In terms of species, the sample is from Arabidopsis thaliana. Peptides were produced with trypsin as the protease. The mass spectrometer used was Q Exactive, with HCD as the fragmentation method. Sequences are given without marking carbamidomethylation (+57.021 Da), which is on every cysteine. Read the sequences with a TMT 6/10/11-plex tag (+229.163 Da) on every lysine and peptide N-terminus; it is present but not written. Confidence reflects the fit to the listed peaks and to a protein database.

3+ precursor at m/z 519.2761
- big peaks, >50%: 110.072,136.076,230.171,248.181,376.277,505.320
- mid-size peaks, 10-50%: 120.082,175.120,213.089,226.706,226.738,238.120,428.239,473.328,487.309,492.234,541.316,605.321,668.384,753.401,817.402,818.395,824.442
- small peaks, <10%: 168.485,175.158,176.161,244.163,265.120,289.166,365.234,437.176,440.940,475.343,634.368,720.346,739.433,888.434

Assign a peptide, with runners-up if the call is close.
M[Oxidation]DLPDAYEK (very likely, 90%)

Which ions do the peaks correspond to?
376.28 [y1], 505.32 [y2], 668.38 [y3], 739.43 [y4], 492.23 [b2], 605.32 [b3], 817.40 [b5], 888.43 [b6], 487.31 [y2-18], 244.16 [y2-18^2], 428.24 [b2-64], 541.32 [b3-64], 753.40 [b5-64], 824.44 [b6-64], 213.09 [int. PD], 136.08 [imm(Y)], 230.17 [cleaved tag], 818.40 [b5 isotope]

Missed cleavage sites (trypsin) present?
Zero.

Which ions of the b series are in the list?
b2, b3, b5 and b6.

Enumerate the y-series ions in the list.
y1, y2, y3 and y4.

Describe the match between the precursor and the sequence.
Calculated m/z: 519.2741; error: +3.8 ppm.